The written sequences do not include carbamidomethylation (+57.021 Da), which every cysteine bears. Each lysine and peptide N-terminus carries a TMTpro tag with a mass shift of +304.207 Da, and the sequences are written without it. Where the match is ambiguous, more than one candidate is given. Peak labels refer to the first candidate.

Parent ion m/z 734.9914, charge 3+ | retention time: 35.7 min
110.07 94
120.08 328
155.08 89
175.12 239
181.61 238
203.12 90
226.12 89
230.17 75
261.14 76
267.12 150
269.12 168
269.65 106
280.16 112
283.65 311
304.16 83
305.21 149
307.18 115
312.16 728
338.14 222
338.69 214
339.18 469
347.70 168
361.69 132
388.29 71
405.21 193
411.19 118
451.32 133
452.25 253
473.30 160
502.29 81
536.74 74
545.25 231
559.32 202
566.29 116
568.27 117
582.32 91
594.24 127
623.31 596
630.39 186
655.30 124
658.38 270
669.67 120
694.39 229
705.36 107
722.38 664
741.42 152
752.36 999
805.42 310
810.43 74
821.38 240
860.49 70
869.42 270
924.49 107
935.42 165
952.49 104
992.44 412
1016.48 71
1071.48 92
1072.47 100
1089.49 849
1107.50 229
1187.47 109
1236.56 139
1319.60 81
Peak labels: y1 +R 175.12; y2 +E 304.16; y3 +T 405.21; y4 +Y 568.27; y5 +S 655.30; y6 +P 752.36; y10 1187.47; y10^2 594.24; b1 +M[Oxidation] 452.25; b2 +N 566.29; b3 +G 623.31; b4 +V 722.38; b5 +M[Oxidation] 869.42; b6 +F 1016.48; y7-H3PO4 821.38; y7-H3PO4^2 411.19; y8-H3PO4 935.42; y9-H3PO4 992.44; y10-H3PO4 1089.49; y10-H3PO4^2 545.25; y11-H3PO4 1236.56; b2-CH4SO 502.29; b3-CH4SO 559.32; b4-CH4SO 658.38; b4-NH3 705.36; b5-CH4SO 805.42; b6-CH4SO 952.49; a4 694.39; internal PG 155.08; internal PGN 269.12; immonium F 120.08; whole tag 305.21
Interpretation: M[Oxidation]NGVM[Oxidation]FPGNS[Phospho]PSYTER
Estimated confidence: 0.99
PTMs: oxidation on M1, oxidation on M5 and phosphorylation on S10
Elemental formula: C84[13C]7H141N22[15N]2O33PS2
Calculated monoisotopic mass: 2201.9447 Da
Mass error: +3.5 ppm
Explained intensity: 61%
Backbone bonds with an ion: 12 of 15
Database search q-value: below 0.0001
Species: Homo sapiens
Residues the ladder does not order: P7-S10

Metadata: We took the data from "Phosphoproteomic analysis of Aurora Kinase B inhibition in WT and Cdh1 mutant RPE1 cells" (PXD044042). organism=Homo sapiens. Recorded for this sample: strain: RPE1; material: cells; tmt mix: wild type and Cdh1 mutant, barasertib and untreated. Protease: trypsin. Instrument: Orbitrap Eclipse (fragmentation by HCD).